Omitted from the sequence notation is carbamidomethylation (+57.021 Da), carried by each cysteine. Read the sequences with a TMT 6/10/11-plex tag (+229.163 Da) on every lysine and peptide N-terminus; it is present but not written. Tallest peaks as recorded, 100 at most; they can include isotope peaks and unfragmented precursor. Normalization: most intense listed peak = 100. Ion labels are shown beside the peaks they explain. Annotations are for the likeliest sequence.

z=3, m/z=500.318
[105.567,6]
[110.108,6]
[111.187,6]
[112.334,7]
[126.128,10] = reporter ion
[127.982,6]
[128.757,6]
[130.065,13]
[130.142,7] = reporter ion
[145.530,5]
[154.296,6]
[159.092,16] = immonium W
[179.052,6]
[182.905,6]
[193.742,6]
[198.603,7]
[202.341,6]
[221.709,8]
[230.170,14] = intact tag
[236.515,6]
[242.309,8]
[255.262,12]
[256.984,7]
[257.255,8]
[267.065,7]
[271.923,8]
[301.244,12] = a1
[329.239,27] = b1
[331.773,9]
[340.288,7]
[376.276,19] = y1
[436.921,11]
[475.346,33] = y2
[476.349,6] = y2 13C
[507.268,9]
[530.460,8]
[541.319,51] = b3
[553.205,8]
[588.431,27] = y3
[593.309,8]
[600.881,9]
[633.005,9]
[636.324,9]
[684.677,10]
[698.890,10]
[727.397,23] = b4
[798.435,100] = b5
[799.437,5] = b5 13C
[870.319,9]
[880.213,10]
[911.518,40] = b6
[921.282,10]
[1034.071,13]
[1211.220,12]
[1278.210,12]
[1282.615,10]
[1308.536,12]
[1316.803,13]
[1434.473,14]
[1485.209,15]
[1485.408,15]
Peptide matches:
1) VPDWAIIVK [secure, 99%]
Monoisotopic mass: 1497.9325 Da | Intensity explained: 49% | Backbone bonds with an ion: 7 of 8 | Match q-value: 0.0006 | Neutral mass: 1497.932 Da | Stretches of unproven order: P2-D3

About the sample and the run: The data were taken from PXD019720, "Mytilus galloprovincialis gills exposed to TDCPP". Species of origin: Mytilus galloprovincialis. The digesting enzyme was trypsin. Tandem mass spectra were obtained on LTQ Orbitrap Elite.